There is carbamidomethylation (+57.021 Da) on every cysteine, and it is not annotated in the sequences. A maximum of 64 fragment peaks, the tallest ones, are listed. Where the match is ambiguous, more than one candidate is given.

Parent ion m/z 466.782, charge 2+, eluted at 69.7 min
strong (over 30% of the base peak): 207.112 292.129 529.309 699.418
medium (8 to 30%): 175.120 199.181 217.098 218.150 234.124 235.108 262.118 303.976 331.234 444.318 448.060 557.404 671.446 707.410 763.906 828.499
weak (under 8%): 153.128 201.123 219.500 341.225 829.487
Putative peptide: NFNIILAK
Conf.: 99%
Modifications: none; Calculated mass: 931.5491 Da; Bonds covered: 5 of 7; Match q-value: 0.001; Protein's organism: Danio rerio; Observed mass: 931.549 Da; Stretches of unproven order: N1-F2, A7-K8
Assigned peaks: a2 = 234.124, y6 = 671.446, y3 = 331.234, y2 = 218.150, b2 = 262.118, y4 = 444.318, y5 = 557.404, y2-NH3 = 201.123

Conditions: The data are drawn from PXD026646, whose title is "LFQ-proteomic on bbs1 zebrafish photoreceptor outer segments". Sample: Danio rerio. The sample: material: photoreceptor outer segments (retina); genotype: bbs1 knockout; time: adult, 5 months; extract: sucrose gradient enriched outer segments. The proteins had been digested by trypsin. Spectra were acquired by HCD fragmentation; the instrument was Q Exactive HF.